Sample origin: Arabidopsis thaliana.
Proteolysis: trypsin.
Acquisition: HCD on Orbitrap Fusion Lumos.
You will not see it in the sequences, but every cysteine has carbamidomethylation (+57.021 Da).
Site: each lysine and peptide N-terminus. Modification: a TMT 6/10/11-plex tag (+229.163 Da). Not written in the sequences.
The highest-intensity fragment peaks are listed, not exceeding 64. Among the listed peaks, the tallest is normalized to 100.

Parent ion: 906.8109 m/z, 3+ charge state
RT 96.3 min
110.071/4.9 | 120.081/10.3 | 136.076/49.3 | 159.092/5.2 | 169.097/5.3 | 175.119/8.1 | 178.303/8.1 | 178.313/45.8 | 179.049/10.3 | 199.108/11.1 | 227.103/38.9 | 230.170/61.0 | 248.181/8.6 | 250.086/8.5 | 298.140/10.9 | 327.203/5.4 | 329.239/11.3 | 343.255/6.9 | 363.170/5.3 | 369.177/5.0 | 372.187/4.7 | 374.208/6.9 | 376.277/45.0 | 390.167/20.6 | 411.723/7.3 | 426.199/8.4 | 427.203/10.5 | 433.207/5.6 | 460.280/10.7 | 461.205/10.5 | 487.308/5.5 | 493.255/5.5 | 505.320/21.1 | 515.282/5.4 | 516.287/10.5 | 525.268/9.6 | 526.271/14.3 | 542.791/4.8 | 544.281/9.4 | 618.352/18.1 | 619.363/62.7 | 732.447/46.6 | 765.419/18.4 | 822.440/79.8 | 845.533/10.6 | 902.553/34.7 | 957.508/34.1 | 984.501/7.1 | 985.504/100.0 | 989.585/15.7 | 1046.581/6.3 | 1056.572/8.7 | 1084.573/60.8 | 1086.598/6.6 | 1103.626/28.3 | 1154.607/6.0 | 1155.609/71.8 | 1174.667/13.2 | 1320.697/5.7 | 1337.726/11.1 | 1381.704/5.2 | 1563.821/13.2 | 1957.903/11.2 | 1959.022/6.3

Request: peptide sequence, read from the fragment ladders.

Precursor (3+) at m/z 906.8109: neutral mass 2717.411 Da.

Reading the y ions from the C-terminus, with water plus a proton (19.018) as the start:
y1 376.277: +357.259 = K(+229.16)
y2 505.320: +129.043 = E
y3 619.363: +114.043 = N
y4 732.447: +113.084 = L/I
y5 845.533: +113.086 = L/I
y6 902.553: +57.020 = G
y7 989.585: +87.032 = S
y8 1103.626: +114.041 = N
y9 1174.667: +71.041 = A
y10 1337.726: +163.059 = Y
y12 1563.821: +226.095 = possibly E + P (order not shown)
Between the last y ion and the whole peptide (MH+): 1154.60 = residues left unassigned

Start at 1.007 (a proton) and follow the b series from the N-terminus:
b1 329.239: +328.232 = V with the terminal +229.16
b2 460.280: +131.041 = M
b4 618.352: +158.072 = possibly A + S, or G + T (order not shown)
b5 765.419: +147.067 = F
b6 822.440: +57.021 = G
b7 985.504: +163.064 = Y
b8 1084.573: +99.069 = V
b9 1155.609: +71.036 = A
b11 1381.704: +226.095 = possibly E + P (order not shown)

These steps get as far as VM[gap 158.072]FGYVA[gap 226.095]YANSGLLNEK, leaving the gaps open. L stands for leucine or isoleucine, which have the same mass.

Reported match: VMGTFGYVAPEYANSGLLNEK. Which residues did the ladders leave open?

Gap 158.072 -> GT (158.069)
Gap 226.095 -> PE (226.095)
Peptide mass: 2717.414 Da (calculated).

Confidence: 99%
Ion assignments: 120.081 immonium F, 136.076 immonium Y, 169.097 int AP, 199.108 int PE-CO, 227.103 int PE, 230.170 intact tag, 298.140 int APE, 329.239 b1, 363.170 int GTFG, 372.187 int NSGL, 376.277 y1, 390.167 int PEY, 460.280 b2, 461.205 int APEY, 487.308 y2-H2O, 505.320 y2, 618.352 b4, 619.363 y3, 732.447 y4, 765.419 b5, 822.440 b6, 845.533 y5, 902.553 y6, 957.508 a7, 985.504 b7, 989.585 y7, 1056.572 a8, 1084.573 b8, 1086.598 y8-NH3, 1103.626 y8, 1155.609 b9, 1174.667 y9, 1320.697 y10-NH3, 1337.726 y10, 1381.704 b11, 1563.821 y12